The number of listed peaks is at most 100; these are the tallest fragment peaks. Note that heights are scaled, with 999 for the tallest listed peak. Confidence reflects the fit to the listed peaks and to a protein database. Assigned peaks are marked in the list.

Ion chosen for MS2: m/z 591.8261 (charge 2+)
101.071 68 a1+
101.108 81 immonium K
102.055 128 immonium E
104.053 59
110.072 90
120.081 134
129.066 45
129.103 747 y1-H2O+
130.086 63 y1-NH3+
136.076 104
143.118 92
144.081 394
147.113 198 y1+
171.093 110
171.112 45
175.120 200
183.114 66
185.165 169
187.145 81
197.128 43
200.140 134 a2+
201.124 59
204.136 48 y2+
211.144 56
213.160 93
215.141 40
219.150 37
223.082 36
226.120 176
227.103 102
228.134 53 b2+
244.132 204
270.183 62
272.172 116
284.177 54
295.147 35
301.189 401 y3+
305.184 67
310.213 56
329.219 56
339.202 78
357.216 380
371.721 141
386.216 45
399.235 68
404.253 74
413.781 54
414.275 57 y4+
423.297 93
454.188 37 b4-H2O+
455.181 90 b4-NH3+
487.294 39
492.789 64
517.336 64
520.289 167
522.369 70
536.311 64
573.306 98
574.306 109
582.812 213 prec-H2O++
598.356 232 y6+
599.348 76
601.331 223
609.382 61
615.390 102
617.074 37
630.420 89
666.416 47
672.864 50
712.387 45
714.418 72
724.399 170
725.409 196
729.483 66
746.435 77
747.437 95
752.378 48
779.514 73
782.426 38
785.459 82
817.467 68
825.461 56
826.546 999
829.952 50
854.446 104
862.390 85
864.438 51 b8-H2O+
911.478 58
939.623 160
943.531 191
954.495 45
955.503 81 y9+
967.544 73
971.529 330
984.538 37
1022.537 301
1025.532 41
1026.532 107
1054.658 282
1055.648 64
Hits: {"QVEDLPSLPGK": "90%"}
PTMs: none
Chemical formula: C52H87N13O18
Error: +7.1 ppm
Share of listed intensity explained: 23%
From protein: Calcium-transporting ATPase (DEACI_1038, A0A8S0Y282)
Protein's organism: Acididesulfobacillus acetoxydans
Observed mass: 1181.638 Da
Residues whose order the peaks leave open: Q1-V2, E3-L5, P6-S7
Apparently also in the isolation window: KDIPVLLVSAK/2 at m/z 591.88, with 244.132 b2+, 305.184 y3+, 357.216 b3+, 404.253 y4+, 517.336 y5+, 630.420 y6+, 826.546 y8+, 939.623 y9+, 1054.658 y10+

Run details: This one is from Acididesulfobacillus acetoxydans. Digested with trypsin. Spectra from Orbitrap Exploris 480, fragmentation method HCD.